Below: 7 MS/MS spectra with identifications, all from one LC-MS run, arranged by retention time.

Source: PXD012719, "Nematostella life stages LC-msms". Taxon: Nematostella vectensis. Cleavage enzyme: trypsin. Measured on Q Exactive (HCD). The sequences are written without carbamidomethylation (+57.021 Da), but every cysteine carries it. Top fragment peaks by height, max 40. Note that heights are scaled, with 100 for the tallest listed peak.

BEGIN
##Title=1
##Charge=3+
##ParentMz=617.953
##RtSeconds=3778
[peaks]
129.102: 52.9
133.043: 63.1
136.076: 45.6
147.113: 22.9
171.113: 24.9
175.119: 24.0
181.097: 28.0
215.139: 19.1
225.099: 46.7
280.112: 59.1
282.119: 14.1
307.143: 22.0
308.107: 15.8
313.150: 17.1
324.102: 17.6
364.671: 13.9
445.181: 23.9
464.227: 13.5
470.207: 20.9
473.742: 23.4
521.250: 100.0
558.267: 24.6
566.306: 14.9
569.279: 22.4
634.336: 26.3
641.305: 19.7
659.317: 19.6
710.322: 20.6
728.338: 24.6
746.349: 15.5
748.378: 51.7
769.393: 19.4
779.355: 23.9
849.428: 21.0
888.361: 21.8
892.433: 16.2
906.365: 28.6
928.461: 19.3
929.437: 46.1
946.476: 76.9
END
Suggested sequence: SHGYLTSCPTNLGTGMR
Chance of being right: 0.99
Fragment annotation:
Imm-C(cam): 133.04
Imm-Y: 136.08
internal LG: 171.11
y1: 175.12
internal LT: 215.14
b2: 225.10
b3: 282.12
internal PTN: 313.15
b7-H2O 2+: 364.67
b4: 445.18
y4: 464.23
y9 2+: 473.74
y5: 521.25
b5: 558.27
y6: 634.34
b6-H2O: 641.31
b6: 659.32
b7-H2O: 728.34
b7: 746.35
y7: 748.38
y8: 849.43
b8-H2O: 888.36
y9-H2O: 928.46
y9: 946.48

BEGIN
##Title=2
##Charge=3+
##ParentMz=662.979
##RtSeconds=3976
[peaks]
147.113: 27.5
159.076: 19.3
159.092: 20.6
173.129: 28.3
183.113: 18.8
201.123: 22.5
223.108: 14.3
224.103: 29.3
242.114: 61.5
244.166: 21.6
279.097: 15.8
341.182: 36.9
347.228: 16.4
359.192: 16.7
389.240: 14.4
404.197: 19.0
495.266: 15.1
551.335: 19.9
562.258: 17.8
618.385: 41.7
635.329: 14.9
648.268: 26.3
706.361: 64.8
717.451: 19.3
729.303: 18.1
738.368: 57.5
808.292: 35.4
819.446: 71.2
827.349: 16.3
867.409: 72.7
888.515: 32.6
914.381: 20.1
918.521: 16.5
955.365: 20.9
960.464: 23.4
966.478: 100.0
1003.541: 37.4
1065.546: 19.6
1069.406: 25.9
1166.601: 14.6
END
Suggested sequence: VQAHAGAALVNFCEDCPK
Chance of being right: 0.99
Fragment annotation:
y1: 147.11
y2: 244.17
y3: 404.20
b7: 635.33
y5: 648.27
b8: 706.36
y6: 808.29
b9: 819.45
b10: 918.52
y7: 955.37
y8: 1069.41

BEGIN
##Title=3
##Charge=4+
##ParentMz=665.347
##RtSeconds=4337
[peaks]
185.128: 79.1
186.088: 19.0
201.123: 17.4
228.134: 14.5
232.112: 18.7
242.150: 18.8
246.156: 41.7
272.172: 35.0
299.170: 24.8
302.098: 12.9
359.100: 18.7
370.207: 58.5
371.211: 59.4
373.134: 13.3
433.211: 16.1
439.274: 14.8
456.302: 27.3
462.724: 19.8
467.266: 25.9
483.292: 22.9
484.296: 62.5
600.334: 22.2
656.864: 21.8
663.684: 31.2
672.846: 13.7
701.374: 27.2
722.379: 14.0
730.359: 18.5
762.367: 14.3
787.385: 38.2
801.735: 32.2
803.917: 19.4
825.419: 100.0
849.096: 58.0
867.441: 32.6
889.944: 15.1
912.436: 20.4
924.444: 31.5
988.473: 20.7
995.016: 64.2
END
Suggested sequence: IAAGEDLPLKQEEVQLHGHAFEAR
Chance of being right: 0.90
Fragment annotation:
b2: 185.13
internal VQ: 228.13
internal QL: 242.15
y2: 246.16
internal GED: 302.10
internal AGED: 373.13
y8 2+: 462.72
y17 3+: 663.68
y18 3+: 701.37
y6: 730.36
y7: 787.39
y21 3+: 801.74
y22 3+: 825.42
y23 3+: 849.10
y15 2+: 889.94
y8: 924.44
y17 2+: 995.02

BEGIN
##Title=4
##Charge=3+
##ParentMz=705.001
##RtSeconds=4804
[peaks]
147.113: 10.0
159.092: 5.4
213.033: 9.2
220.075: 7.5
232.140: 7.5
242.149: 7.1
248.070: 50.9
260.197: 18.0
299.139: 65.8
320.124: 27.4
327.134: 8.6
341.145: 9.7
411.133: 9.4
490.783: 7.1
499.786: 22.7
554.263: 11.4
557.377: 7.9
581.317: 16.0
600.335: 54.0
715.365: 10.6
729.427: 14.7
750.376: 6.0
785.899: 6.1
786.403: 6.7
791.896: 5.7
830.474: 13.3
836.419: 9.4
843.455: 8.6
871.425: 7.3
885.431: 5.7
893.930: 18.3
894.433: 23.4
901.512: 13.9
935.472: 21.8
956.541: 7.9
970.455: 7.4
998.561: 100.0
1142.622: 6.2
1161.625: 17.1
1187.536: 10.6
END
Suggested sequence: YYDTANNEWLKDPQDIK
Chance of being right: 0.99
Fragment annotation:
y1: 147.11
Imm-W: 159.09
y2: 260.20
a2: 299.14
b2: 327.13
internal DPQ: 341.15
y5: 600.34
y6: 715.37
y12 2+: 750.38
y13 2+: 785.90
y13 2+ isotope: 786.40
y14 2+: 836.42
y7: 843.46
y15 2+: 893.93
y15 2+ isotope: 894.43
y8: 956.54
y9: 1142.62

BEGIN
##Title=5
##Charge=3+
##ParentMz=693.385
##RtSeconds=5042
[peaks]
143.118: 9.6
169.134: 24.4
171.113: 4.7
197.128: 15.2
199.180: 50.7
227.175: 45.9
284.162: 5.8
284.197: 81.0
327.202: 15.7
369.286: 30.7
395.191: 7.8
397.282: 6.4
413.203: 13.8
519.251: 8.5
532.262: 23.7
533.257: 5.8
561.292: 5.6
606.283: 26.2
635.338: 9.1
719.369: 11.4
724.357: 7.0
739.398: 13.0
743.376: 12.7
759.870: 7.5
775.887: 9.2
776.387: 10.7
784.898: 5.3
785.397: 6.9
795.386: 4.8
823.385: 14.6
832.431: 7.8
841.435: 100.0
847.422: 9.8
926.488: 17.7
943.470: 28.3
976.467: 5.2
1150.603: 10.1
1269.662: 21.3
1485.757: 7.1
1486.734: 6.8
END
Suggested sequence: ILGIPVSEPTKPGEKPSTDL
Chance of being right: 0.90
Fragment annotation:
internal LG-CO: 143.12
internal PV-CO: 169.13
internal LG: 171.11
internal PV: 197.13
a2: 199.18
b2: 227.18
internal PVS: 284.16
b3: 284.20
internal PTK: 327.20
a4: 369.29
b4: 397.28
internal PVSE: 413.20
y5: 532.26
y12 2+: 635.34
y14 2+: 743.38
y16-H2O 2+: 832.43
y16 2+: 841.44
y18 2+: 926.49
y9: 943.47
y12: 1269.66

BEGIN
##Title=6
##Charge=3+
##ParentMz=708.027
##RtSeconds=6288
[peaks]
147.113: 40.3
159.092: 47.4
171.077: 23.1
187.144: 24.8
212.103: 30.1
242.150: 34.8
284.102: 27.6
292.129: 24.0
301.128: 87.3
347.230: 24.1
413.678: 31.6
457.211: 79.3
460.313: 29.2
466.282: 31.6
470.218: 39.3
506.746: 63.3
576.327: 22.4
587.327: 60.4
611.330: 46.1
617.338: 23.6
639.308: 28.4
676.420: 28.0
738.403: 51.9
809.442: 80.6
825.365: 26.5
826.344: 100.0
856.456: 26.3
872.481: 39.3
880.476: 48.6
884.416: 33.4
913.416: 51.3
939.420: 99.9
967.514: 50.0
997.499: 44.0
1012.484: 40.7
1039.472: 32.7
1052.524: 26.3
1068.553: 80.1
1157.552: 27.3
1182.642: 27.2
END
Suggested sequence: FHREDLDVILDSMFEKK
Chance of being right: 0.90
Fragment annotation:
y1: 147.11
b7 2+: 457.21
b8 2+: 506.75
y7: 884.42
b7: 913.42
y8: 997.50
b8: 1012.48

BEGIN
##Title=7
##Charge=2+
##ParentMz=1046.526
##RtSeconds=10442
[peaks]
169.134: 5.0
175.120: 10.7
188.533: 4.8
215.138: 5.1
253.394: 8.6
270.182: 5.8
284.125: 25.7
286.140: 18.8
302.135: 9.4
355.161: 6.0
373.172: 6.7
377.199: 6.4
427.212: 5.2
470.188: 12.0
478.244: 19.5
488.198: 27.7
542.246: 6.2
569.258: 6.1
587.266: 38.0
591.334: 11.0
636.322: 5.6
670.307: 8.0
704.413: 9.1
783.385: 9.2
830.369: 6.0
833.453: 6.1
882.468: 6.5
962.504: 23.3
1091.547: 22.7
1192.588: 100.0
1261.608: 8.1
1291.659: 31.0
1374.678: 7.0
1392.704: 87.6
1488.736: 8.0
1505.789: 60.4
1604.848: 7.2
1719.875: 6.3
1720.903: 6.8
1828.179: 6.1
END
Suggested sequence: DSVADVITVTEEEIITAMR
Chance of being right: 0.99
Fragment annotation:
y1: 175.12
internal IT: 215.14
b3-H2O: 284.13
internal VAD: 286.14
b3: 302.14
b4-H2O: 355.16
b4: 373.17
y3: 377.20
b5-H2O: 470.19
y4: 478.24
b5: 488.20
b6-H2O: 569.26
b6: 587.27
y5: 591.33
y6: 704.41
b8-H2O: 783.39
y7: 833.45
b9-H2O: 882.47
y8: 962.50
y9: 1091.55
y10: 1192.59
y11: 1291.66
y12-H2O: 1374.68
y12: 1392.70
y13: 1505.79
y14: 1604.85
y15: 1719.88